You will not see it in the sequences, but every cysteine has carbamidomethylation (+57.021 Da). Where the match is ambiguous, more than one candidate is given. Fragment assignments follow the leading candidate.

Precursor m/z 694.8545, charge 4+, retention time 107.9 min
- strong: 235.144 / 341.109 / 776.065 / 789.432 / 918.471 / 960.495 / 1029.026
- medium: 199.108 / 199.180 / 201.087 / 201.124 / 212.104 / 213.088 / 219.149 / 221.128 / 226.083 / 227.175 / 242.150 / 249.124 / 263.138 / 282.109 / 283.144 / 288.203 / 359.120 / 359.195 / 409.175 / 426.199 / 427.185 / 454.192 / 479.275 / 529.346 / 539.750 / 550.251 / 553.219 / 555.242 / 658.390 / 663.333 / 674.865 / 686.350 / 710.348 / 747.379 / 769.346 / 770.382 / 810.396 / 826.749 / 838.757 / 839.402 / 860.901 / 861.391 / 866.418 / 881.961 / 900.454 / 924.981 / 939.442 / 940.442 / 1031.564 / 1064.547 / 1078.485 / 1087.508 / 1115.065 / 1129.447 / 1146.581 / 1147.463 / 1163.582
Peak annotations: 479.275 y_8(2+) | 674.865 y_11(2+) | 924.981 y_16(2+) | 960.495 y_17(2+) | 1029.026 y_18(2+) | 686.350 y_18(3+) | 1064.547 y_19(2+) | 1115.065 y_20(2+) | 1163.582 y_21(2+) | 776.065 y_21(3+) | 838.757 y_23(3+) | 263.138 b_2 | 839.402 b_8-H2O | 235.144 a_2
Leading candidate: YVSTPTAHASGLNELYDRTPIEVSR (confidence 0.90)
PTMs: none
Bonds covered: 9 of 24
Protein match: Epoxide hydrolase (CELE_W01A11.1, Q23068)
Residues: 391-415
Protein's organism: Caenorhabditis elegans
Measured neutral mass: 2775.389 Da
Order not shown by the fragments: Y1-V2, S3-T4, S10-E14, L15-D17, R18-R25

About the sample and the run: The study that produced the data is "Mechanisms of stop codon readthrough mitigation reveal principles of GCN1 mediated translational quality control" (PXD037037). Species listed for the study: Caenorhabditis elegans and Homo sapiens. Cleavage enzyme: trypsin. Spectra were acquired by HCD fragmentation; the instrument was Q Exactive HF.